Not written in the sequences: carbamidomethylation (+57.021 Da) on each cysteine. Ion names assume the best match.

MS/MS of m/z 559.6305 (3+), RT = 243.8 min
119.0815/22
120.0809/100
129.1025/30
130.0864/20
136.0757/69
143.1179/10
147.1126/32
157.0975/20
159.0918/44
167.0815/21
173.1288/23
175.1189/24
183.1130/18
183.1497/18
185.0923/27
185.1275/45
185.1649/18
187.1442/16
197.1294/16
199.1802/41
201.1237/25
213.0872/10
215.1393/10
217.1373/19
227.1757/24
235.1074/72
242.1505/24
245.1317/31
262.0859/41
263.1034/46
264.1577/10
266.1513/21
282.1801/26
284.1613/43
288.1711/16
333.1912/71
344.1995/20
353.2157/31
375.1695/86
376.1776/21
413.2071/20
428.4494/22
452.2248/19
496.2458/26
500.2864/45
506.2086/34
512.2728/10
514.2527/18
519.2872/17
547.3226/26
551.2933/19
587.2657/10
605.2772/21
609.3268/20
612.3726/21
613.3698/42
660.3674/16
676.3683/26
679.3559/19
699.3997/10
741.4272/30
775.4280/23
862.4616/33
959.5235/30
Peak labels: 147.1126 = y1+ | 333.1912 = y2+ | 547.3226 = y4+ | 676.3683 = y5+ | 775.4280 = y6+ | 862.4616 = y7+ | 959.5235 = y8+ | 262.0859 = b2+ | 375.1695 = b3+ | 506.2086 = b4+ | 605.2772 = b5+ | 129.1025 = y1-H2O+ | 130.0864 = y1-NH3+ | 699.3997 = y12-H2O++ | 587.2657 = b5-H2O+ | 266.1513 = int PSV-H2O | 284.1613 = int PSV | 344.1995 = int LMV | 514.2527 = int PSVQ[Deamidated]T | 159.0918 = Imm-W
Peptide candidates:
#1 TCLMVLPSVQ[Deamidated]TIWK [high]
Chemical formula: C76H125N17O21S2
Theoretical neutral mass: 1675.8677 Da
Share of listed intensity explained: 35%
Bonds covered: 11 of 13
Measured neutral mass: 1675.870 Da

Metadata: The sample material stems from Homo sapiens. Sample details: material: eutopic endometrial stromal cells; clinical group: control (no endometriosis); method: SILAC spike-in standard, Q Exactive LC-MS/MS. Proteins were digested with trypsin. MS/MS fragmentation: HCD.